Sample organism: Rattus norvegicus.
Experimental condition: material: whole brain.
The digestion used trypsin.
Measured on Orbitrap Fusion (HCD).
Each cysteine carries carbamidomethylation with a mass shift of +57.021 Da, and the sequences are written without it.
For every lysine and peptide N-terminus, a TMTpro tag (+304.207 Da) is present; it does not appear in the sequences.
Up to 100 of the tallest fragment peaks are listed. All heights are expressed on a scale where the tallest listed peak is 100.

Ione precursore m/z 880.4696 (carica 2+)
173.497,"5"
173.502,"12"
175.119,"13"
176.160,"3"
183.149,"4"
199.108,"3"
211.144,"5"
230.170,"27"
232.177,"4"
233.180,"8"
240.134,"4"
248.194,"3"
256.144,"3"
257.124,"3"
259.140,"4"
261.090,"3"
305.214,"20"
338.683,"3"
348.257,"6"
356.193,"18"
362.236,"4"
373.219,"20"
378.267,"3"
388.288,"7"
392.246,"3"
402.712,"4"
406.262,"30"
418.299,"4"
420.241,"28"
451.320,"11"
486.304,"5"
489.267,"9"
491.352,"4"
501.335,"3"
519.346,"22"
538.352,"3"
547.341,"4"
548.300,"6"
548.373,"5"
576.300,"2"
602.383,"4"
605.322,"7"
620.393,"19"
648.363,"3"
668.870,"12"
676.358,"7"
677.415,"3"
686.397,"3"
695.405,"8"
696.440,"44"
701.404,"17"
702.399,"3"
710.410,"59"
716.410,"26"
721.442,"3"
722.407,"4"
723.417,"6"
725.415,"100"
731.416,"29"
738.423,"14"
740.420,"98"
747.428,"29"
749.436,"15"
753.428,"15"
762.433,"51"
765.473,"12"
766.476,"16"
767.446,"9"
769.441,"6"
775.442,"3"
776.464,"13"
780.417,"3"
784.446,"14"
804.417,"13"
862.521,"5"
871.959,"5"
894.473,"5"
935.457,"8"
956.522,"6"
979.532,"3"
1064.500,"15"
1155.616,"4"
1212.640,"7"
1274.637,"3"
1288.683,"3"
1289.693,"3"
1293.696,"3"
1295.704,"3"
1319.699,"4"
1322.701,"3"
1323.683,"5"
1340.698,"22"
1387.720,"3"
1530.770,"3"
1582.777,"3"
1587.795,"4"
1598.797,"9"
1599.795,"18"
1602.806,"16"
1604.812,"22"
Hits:
1. DQGAQMEPLLPTR (very strong, 99%)
Calculated mass: 1758.9259 Da
Mass error: -0.7 ppm
Intensity explained: 23%
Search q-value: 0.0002
Species: Rattus norvegicus
Measured neutral mass: 1758.925 Da
Labelled peaks: 175.119 -> y1; 373.219 -> y3; 486.304 -> y4; 696.440 -> y6; 956.522 -> y8; 1155.616 -> y10; 1212.640 -> y11; 1340.698 -> y12; 420.241 -> b1; 548.300 -> b2; 605.322 -> b3; 676.358 -> b4; 804.417 -> b5; 935.457 -> b6; 1064.500 -> b7; 1274.637 -> b9; 1387.720 -> b10; 259.140 -> y2-NH3; 356.193 -> y3-NH3; 1323.683 -> y12-NH3; 392.246 -> a1; 648.363 -> a4; 871.959 -> prec-NH3²⁺; 257.124 -> internal QGA; 305.214 -> cleaved tag